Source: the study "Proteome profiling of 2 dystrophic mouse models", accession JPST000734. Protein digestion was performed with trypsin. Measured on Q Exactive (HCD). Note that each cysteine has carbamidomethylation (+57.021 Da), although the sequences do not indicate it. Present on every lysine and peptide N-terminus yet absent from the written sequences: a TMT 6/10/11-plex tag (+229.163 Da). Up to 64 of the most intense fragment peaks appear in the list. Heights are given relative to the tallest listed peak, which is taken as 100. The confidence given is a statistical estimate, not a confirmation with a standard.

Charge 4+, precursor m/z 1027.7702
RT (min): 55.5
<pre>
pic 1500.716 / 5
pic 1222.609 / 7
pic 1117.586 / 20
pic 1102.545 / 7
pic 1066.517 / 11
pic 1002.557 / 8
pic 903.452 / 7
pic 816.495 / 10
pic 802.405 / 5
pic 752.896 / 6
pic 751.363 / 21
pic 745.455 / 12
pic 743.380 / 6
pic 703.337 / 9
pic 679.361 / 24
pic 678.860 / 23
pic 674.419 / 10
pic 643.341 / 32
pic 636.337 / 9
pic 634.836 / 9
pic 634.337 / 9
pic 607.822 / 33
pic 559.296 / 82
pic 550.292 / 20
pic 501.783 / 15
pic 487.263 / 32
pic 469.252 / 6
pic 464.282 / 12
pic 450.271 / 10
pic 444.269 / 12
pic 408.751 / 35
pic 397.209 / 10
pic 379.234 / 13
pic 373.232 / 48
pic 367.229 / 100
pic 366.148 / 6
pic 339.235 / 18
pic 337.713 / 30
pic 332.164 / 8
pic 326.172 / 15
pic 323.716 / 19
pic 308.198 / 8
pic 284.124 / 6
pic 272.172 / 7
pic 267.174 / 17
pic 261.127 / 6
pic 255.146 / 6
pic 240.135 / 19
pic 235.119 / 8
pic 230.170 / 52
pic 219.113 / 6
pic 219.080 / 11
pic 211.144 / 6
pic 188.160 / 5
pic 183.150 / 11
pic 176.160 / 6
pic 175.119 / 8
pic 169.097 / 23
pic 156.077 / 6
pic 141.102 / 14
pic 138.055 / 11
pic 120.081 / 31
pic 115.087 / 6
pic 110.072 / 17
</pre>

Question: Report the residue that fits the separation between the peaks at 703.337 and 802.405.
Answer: The gap amounts to 99.068; the matching residue is valine (V) at residue mass 99.068.

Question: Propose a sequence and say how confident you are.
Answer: {"HPPLAAADDPAAFAM(+15.99)LAPLDALGHNYGVYTVTDQSPR": 0.99}

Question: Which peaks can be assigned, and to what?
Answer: 110.072 is imm(H); 120.081 is imm(F); 141.102 is int PA-CO; 169.097 is int PA; 175.119 is y1; 183.150 is int PL-CO; 211.144 is int PL; 219.080 is int AM(+15.99); 219.113 is int AF; 230.170 is cleaved tag; 240.135 is int PAA; 255.146 is y2-NH3; 261.127 is int M(+15.99)L; 272.172 is y2; 284.124 is int DPA; 308.198 is int PPL; 326.172 is int PLD; 332.164 is int AM(+15.99)L; 337.713 is b4^2; 339.235 is a1; 366.148 is int FAM(+15.99); 367.229 is b1; 373.232 is b5^2; 379.234 is int PPLA; 397.209 is int APLD; 408.751 is b6^2; 444.269 is b7^2; 450.271 is int PPLAA; 464.282 is b2; 469.252 is y4-H2O; 487.263 is y4; 501.783 is b8^2; 550.292 is b9-H2O^2; 559.296 is b9^2; 607.822 is b10^2; 634.337 is b11-H2O^2; 634.836 is b11-H2O^2 isotope; 643.341 is b11^2; 674.419 is b4; 678.860 is b12^2; 679.361 is b12^2 isotope; 703.337 is y6; 745.455 is b5; 802.405 is y7; 816.495 is b6; 903.452 is y8; 1002.557 is b8; 1066.517 is y9; 1117.586 is b9; 1222.609 is y11

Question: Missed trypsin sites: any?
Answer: There are none.

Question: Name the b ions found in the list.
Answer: b1, b2, b4, b5, b6, b7, b8, b9, b10, b11 and b12.

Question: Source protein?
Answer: Cartilage intermediate layer protein 2 (Cilp2, D3Z7H8), residues 1040 to 1076.